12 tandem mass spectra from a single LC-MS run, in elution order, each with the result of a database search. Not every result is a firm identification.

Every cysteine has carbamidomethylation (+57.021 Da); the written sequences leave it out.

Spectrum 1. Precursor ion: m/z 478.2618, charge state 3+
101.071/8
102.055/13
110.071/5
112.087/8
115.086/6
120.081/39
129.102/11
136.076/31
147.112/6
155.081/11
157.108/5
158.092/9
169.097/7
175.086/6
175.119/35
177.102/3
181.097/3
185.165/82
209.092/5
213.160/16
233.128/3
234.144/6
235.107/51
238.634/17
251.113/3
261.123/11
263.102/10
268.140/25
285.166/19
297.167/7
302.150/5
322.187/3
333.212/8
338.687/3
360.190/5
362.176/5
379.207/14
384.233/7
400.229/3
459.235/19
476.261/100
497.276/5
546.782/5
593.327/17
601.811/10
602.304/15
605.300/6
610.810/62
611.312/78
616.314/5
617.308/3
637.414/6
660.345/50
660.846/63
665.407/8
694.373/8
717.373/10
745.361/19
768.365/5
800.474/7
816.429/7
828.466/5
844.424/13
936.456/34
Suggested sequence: IVQRPAYEPGFR (99%)
Theoretical neutral mass: 1431.7623 Da
Species: Phaeocystis antarctica
Identified fragments:
y4 476.261
a2 185.165
y10^2 isotope 611.312
y11^2 isotope 660.846
y10^2 610.810
int(AY) 235.107
y11^2 660.345
Imm-F 120.081
y1 175.119
y8 936.456
Imm-Y 136.076
y4-17 459.235
int(QR) 285.166
y4^2 238.634
b2 213.160
y3 379.207
Imm-E 102.055
int(PG) 155.081
y10-18^2 601.811
y1-17 158.092
Imm-Q 101.071
Imm-R-17 112.087
b6^2 333.212
b6 665.407
a7 800.474
int(PA) 169.097
int(VQR) 384.233
a6 637.414
y5 605.300
y6 768.365
y9^2 546.782
b7 828.466
int(PGF) 302.150
y1-18 157.108
y2 322.187

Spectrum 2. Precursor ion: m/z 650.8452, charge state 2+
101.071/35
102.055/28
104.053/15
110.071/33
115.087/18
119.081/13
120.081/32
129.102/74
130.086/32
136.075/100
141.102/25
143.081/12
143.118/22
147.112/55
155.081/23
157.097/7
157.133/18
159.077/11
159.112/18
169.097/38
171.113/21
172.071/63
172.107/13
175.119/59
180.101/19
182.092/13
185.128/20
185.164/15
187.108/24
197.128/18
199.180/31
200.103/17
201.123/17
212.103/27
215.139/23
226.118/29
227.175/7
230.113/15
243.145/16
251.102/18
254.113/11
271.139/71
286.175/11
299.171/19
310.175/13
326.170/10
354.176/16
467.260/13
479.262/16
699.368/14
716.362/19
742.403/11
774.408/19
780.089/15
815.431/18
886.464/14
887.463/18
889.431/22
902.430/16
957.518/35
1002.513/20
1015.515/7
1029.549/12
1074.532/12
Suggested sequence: NGVAPGAQILACK picked at isotope +2 (45%); else something else (55%)
Identified fragments:
y1-18 129.102
b3 271.139
b2 172.071
y1 147.112
Imm-Q 101.071
y9 957.518
y1-17 130.086
y9^2 479.262
a3 243.145
b3-17 254.113

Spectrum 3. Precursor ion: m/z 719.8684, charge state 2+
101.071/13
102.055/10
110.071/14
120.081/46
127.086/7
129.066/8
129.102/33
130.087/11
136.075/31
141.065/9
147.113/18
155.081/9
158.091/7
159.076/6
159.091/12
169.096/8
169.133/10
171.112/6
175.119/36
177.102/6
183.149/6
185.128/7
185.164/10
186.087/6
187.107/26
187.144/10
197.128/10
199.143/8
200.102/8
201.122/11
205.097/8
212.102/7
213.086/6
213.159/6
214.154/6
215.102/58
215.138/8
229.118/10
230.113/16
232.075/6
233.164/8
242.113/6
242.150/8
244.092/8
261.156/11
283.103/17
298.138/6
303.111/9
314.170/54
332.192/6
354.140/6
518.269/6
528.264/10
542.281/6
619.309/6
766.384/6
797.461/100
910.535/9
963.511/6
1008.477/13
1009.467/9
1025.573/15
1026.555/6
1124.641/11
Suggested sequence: QGNATSLFTWANK picked at isotope +1 (85%); else something else (15%)
Theoretical neutral mass: 1436.7048 Da
Species: Phaeocystis antarctica
Identified fragments:
Imm-F 120.081
y1-18 129.102
y1 147.113
b3-17 283.103
a1 101.071
Imm-W 159.091
y2 261.156
y1-17 130.087
a2 158.091
y5 619.309
y4 518.269
b4-17 354.140
y6 766.384
y3 332.192
b2 186.087

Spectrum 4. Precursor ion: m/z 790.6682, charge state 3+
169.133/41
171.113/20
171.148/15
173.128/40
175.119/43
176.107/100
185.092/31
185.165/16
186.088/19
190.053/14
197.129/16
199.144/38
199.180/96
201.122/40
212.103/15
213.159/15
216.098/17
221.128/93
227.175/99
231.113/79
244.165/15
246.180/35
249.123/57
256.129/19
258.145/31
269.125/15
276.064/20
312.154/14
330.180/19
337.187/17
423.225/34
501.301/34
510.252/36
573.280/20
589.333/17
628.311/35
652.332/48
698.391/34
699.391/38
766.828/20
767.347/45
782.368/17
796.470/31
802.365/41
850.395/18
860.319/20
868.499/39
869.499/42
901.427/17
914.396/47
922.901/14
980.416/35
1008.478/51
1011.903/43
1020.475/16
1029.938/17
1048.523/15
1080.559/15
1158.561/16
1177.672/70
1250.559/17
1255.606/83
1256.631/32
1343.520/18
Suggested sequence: FTVDCSQPVDDGIM[Oxidation]DAASFEK plus a sodium ion in place of a proton (+21.982 Da), site not determined (40%); else something else (60%)
Identified fragments:
a2 221.128
b2-18 231.113
b2 249.123
y6 652.332
y8 914.396
y7 767.347
y18^2 1011.903
y4 510.252
y3 423.225
y2-18 258.145
y14^2 766.828
b3-18 330.180
b12 1343.520
y8-64 850.395

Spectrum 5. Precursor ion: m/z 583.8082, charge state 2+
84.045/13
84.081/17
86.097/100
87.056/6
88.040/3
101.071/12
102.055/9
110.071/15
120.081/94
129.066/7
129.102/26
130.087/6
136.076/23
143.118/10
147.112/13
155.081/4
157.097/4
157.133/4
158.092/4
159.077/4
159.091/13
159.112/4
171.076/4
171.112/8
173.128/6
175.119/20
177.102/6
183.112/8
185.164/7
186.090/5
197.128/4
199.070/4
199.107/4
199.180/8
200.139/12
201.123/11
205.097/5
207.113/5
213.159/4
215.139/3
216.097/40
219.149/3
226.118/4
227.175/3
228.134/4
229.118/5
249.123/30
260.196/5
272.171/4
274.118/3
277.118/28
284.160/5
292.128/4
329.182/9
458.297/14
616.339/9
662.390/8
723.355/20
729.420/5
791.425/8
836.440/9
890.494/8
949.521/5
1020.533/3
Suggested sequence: TNLLGAYWAR picked at isotope +2 (35%); else something else (65%)
Identified fragments:
Imm-L/I 86.097
b2 216.097
Imm-Y 136.076
y1 175.119
y6 723.355
Imm-W 159.091
y7 836.440
b3 329.182
Imm-N 87.056
y8 949.521
int(GAY) 292.128
y1-17 158.092
b2-17 199.070

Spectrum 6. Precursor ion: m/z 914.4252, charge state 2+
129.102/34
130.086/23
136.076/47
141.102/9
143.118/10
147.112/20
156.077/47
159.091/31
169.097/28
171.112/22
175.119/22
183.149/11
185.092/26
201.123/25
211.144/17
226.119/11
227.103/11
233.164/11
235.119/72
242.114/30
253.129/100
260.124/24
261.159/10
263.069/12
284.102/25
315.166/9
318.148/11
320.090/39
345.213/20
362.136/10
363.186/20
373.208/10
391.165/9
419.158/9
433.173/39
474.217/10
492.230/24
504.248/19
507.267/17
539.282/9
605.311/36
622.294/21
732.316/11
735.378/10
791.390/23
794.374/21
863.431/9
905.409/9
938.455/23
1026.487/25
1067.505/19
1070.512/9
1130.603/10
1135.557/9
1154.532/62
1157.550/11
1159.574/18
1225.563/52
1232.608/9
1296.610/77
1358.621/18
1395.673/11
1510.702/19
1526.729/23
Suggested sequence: WNPASNMYQLDFQGR picked at isotope +1 (98%)
Theoretical neutral mass: 1825.8206 Da
Species: Phaeocystis antarctica
Identified fragments:
Imm-Y 136.076
Imm-W 159.091
b2-17 284.102
y8 1026.487
y13 1526.729
y1 175.119
y5 622.294
y11 1358.621
y4 507.267
y9 1157.550
y6 735.378
y7 863.431
p-17^2 905.409

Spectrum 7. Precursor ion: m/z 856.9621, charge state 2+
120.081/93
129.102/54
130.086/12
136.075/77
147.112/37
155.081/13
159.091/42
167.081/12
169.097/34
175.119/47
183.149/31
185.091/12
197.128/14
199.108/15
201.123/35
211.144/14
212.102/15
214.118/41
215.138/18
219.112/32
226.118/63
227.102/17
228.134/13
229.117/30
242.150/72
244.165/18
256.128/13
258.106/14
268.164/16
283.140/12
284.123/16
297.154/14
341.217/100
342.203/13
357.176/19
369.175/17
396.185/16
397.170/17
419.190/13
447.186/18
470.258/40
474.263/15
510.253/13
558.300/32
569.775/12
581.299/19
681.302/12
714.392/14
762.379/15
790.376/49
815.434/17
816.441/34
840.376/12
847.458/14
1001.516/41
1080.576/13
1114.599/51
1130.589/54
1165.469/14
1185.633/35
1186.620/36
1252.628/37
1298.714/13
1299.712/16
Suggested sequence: QEGVLALWTGVGPTAGR picked at isotope +1 (99%)
Theoretical neutral mass: 1710.9053 Da
Species: Phaeocystis antarctica
Identified fragments:
int(GVLA) 341.217
y11 1114.599
y1 175.119
Imm-W 159.091
y10 1001.516
int(GVG) 214.118
y12 1185.633
y9 isotope 816.441
y6 558.300
b6-17 581.299
y9 815.434
b4-17 397.170
y13 isotope 1299.712
b4-18 396.185
p-18^2 847.458
y8 714.392
b2 258.106
int(GPT) 256.128
y13 1298.714
b5-17 510.253

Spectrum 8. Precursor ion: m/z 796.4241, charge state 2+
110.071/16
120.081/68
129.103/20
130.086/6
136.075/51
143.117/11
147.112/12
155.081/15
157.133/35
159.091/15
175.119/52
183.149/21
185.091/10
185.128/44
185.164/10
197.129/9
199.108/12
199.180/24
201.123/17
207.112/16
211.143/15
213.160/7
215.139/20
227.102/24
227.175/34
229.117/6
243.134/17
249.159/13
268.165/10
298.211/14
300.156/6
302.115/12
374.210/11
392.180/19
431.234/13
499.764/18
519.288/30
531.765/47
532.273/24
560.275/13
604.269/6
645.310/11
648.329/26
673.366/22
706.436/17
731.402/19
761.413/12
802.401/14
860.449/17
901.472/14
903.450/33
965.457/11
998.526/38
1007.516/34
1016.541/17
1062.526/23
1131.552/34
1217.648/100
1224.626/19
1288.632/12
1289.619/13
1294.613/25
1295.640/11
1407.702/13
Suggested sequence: LLM[Oxidation]PLFEGGTLLDR picked at isotope +1 (60%); else something else (40%)
Identified fragments:
y11 1217.648
Imm-F 120.081
y1 175.119
b2 227.175
y9 1007.516
a2 199.180
b7 860.449
b3 374.210

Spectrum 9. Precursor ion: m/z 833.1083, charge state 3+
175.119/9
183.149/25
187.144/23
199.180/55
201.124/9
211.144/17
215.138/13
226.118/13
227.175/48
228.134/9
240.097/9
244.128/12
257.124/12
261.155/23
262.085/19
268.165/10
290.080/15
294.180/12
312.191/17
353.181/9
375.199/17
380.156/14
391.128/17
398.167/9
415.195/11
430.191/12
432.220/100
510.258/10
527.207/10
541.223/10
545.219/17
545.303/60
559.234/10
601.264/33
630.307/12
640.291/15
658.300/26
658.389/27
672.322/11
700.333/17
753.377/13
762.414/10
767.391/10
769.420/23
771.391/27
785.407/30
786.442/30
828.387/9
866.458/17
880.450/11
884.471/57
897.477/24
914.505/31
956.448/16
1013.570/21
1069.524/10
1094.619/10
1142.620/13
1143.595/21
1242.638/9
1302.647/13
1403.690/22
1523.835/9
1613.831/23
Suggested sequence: LIIGSGDEVPITCEVQQLLGNNK (99%)
Theoretical neutral mass: 2496.2894 Da
Species: Phaeocystis antarctica
Identified fragments:
y4 432.220
y5 545.303
b9 884.471
a2 199.180
b2 227.175
int(PITCE) 601.264
y8 914.505
y7 786.442
b8 785.407
y6 658.389
int(PI-28) 183.149
y8-17 897.477
y2 261.155
y7-17 769.420
y14 1613.831
int(IT-28) 187.144
y12 1403.690
y9 1013.570
int(TC) 262.085
int(PITCEV) 700.333
int(TCE) 391.128
y3 375.199
int(PIT) 312.191
int(PI) 211.144
b9-18 866.458
int(CE) 290.080
y10 1142.620
y11 1302.647
int(IT) 215.138
int(PIT-18) 294.180
y2-17 244.128
int(QQ) 257.124
y4-17 415.195
b11 1094.619
b8-18 767.391
int(VQ) 228.134

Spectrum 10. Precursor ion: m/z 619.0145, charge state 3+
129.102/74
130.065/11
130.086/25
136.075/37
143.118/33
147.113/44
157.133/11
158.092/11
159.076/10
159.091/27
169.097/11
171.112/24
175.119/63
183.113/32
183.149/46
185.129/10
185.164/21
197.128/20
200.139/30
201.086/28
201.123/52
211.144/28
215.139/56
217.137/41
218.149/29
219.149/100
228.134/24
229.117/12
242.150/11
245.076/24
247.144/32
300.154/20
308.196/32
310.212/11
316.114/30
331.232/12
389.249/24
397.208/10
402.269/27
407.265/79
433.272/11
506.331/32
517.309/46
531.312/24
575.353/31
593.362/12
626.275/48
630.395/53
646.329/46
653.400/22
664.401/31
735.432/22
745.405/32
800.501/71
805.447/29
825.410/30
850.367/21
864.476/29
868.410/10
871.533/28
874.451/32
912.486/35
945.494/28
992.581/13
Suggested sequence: ELPIGENDLAGLLQTIR picked at isotope +3 (99%)
Theoretical neutral mass: 1851.0102 Da
Species: Phaeocystis antarctica
Identified fragments:
y7 800.501
y1 175.119
a2 215.139
y5 630.395
y4 517.309
y15^2 805.447
y8 871.533
y3 389.249
y1-17 158.092
b8 868.410

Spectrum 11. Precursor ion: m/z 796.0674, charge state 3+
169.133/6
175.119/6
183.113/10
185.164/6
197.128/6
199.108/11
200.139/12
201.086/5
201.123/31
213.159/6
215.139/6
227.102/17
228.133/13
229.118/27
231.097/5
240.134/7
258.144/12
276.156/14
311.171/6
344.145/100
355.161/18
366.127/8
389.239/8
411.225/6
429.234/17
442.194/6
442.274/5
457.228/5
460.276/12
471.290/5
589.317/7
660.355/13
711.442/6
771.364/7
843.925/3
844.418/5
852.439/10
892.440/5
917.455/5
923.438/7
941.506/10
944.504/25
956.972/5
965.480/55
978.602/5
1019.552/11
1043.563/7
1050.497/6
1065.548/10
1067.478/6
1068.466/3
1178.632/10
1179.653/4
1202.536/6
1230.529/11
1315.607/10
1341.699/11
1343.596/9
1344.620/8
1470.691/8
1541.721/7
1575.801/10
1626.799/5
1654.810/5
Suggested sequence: unassigned

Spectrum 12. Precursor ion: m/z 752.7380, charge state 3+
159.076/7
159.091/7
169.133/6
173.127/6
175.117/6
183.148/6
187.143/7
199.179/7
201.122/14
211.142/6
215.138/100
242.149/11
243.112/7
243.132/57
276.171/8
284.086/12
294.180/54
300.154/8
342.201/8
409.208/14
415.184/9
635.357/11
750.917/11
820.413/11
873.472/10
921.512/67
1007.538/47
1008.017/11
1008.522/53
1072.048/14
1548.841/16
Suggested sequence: LEGDPLMIK[Trimethyl]GFYNTLLDFK (30%); else something else (70%)
Identified fragments:
a2 215.138
y15^2 921.512
b2 243.132
y2 294.180
y17^2 1007.538
y3 409.208
y18^2 1072.048
y12^2 750.917
b4 415.184
int(LLD) 342.201
y2-18 276.171
b3 300.154
int(PL) 211.142
int(PL-28) 183.148

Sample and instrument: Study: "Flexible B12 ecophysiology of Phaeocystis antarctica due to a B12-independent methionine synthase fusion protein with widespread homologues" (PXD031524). The origin of the sample is Phaeocystis antarctica. Cleavage enzyme: trypsin. Source instrument: Q Exactive.